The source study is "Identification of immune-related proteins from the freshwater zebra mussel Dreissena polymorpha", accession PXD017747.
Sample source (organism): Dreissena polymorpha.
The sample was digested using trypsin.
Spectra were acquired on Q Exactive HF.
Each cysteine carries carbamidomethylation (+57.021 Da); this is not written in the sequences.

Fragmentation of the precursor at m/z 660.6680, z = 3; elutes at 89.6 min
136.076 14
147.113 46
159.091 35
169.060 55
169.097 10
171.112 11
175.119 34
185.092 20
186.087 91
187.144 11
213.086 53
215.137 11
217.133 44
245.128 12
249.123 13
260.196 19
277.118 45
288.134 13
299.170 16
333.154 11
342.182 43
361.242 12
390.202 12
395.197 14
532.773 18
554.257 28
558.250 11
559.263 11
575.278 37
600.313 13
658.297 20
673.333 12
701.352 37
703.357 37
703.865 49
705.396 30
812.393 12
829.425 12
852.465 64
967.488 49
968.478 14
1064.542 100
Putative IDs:
  GQFEIPPFPDFGTWTIK: low
  GQFELPPFPDFGTWTIK: low
Mass alone cannot separate the I and L versions.
What each peak is, taking the likeliest candidate: 147.113 is y1, 260.196 is y2, 361.242 is y3, 705.396 is y6, 852.465 is y7, 967.488 is y8, 1064.542 is y9, 532.773 is y9(2+), 703.357 is y12(2+), 186.087 is b2, 333.154 is b3, 575.278 is b5, 169.060 is b2-NH3, 558.250 is b5-NH3, 185.092 is int(PD-CO), 187.144 is int(TI-CO), 213.086 is int(PD), 215.137 is int(TI), 217.133 is int(PF-CO), 245.128 is int(PF), 249.123 is int(FE-CO), 277.118 is int(FE), 288.134 is int(TW), 342.182 is int(PPF), 390.202 is int(FEI), 554.257 is int(PPFPD), 159.091 is immonium W, 703.865 is y12(2+)+i